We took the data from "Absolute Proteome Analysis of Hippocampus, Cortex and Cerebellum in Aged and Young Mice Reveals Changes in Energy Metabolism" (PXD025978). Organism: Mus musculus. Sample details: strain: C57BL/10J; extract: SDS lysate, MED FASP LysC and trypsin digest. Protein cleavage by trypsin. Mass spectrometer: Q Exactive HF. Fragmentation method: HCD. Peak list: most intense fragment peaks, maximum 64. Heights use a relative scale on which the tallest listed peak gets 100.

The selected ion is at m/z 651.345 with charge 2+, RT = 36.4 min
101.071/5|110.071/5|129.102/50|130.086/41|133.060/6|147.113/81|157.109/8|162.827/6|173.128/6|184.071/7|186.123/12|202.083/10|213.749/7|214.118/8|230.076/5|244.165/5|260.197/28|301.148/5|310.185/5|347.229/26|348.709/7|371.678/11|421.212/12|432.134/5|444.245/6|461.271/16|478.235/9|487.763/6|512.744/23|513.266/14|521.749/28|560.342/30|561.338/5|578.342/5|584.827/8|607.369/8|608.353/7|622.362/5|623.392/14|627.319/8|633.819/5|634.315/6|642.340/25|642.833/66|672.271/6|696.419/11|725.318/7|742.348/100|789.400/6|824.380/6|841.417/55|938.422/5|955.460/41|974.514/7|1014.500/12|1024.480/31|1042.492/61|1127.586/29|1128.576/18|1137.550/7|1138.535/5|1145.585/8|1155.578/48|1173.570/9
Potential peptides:
1. RNLENDVNSLK | 99%
Molecular formula: C53H92N18O20; Calculated mass: 1300.6735 Da; Bonds covered: 7 of 10; Source protein: Rho-associated protein kinase 2 (Rock2, P70336); Position in protein: 527-537; Protein's organism: Mus musculus; Precursor neutral mass: 1300.675 Da
Explained peaks: y1-H2O = 129.102; y1-NH3 = 130.086; y1 = 147.113; internal NS-H2O = 184.071; internal VN-CO = 186.123; internal NS = 202.083; internal VN = 214.118; internal ND = 230.076; y2 = 260.197; internal VNS = 301.148; y3 = 347.229; b6^2 = 371.678; b7^2 = 421.212; y4-NH3 = 444.245; y4 = 461.271; b8^2 = 478.235; b9-H2O^2 = 512.744; b9^2 = 521.749; y5 = 560.342; b5 = 627.319; p-H2O^2 = 642.340; p-NH3^2 = 642.833; b6-NH3 = 725.318; b6 = 742.348; b7 = 841.417; b8 = 955.460; a9 = 1014.500; b9-H2O = 1024.480; b9 = 1042.492; a10 = 1127.586; y10 = 1145.585; b10 = 1155.578